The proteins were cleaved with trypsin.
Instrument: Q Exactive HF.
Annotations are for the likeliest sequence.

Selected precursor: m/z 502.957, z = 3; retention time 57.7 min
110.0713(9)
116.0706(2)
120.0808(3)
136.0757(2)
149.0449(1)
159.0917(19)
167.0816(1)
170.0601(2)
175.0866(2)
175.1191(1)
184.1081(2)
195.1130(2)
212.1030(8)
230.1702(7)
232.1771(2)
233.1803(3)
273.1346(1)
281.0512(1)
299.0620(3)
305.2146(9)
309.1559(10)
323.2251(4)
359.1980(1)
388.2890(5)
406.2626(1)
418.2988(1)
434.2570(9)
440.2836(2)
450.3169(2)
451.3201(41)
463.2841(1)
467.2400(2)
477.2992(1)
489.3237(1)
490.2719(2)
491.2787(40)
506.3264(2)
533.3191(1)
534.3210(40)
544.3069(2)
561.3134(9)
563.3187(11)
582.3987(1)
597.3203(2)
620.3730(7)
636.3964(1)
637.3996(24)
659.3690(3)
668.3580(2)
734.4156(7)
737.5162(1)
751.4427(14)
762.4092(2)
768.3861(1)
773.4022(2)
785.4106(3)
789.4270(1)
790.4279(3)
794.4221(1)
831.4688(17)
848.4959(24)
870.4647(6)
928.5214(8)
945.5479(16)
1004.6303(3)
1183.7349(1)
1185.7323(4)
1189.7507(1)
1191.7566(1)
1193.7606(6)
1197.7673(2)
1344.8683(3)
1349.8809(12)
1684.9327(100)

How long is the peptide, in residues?
Peptide length = 8 residues.

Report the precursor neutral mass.
Take the m/z, subtract 1.00728, multiply what remains by 3, and you get 1505.849 Da.

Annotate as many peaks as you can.
451.32 → y1 +K(+304.21)
637.40 → y2 +W
751.44 → y3 +N
848.50 → y4 +P
945.55 → y5 +P
434.26 → b1 +(+304.21)-E
491.28 → b2 +G
659.37 → b4 +AP
870.46 → b6 +PN
620.37 → y2-NH3
734.42 → y3-NH3
831.47 → y4-NH3
928.52 → y5-NH3
544.31 → b3-H2O
406.26 → a1
463.28 → a2
534.32 → a3
184.11 → internal PN-CO
195.11 → internal PP
212.10 → internal PN
309.16 → internal PPN
159.09 → imm W
305.21 → tag ion

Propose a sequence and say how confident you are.
(+304.21)-EGAPPNWK(+304.21)
Certainty: firm

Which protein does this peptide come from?
Actin-like protein 6B (Actl6b, P86173), residues 228 to 235.

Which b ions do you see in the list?
b1, b2, b4 and b6.